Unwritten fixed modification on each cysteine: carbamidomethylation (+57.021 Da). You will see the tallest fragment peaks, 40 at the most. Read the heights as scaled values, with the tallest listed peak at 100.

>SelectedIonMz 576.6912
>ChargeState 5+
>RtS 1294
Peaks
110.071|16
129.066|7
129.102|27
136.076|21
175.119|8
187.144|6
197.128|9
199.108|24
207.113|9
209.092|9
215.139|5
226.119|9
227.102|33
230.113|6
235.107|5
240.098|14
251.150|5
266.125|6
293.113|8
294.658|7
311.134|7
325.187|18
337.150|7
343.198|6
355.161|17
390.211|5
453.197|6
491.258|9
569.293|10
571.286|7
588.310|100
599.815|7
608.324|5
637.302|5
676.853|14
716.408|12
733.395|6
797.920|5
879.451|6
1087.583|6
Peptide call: ITQPEPEQQAYELHQENKKPTSQR (prob. 0.99)
Chemical formula: C123H195N37O43 | Explained intensity: 88% | Backbone bonds with an ion: 14 of 23
Identified fragments: immonium H = 110.071; immonium Y = 136.076; y(1) = 175.119; a(2) = 187.144; b(2)-H2O = 197.128; internal PT = 199.108; internal AY-CO = 207.113; internal PE-H2O = 209.092; b(2) = 215.139; internal QP = 226.119; internal PE = 227.102; internal TQ = 230.113; internal AY = 235.107; internal LH = 251.150; internal HQ = 266.125; internal YE = 293.113; y(5)++ = 294.658; b(3)-H2O = 325.187; internal QPE-H2O = 337.150; b(3) = 343.198; internal QPE = 355.161; y(3) = 390.211; internal PEPE = 453.197; y(4) = 491.258; b(5) = 569.293; y(5)-NH3 = 571.286; y(5) = 588.310; y(10)-NH3++ = 599.815; y(10)++ = 608.324; y(11)++ = 676.853; y(6) = 716.408; y(12)++ = 733.395; y(13)++ = 797.920; y(14)++ = 879.451; y(9) = 1087.583

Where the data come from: Conditions of this sample: run type: standard. The fragments were produced by HCD. Source: synthetic peptides.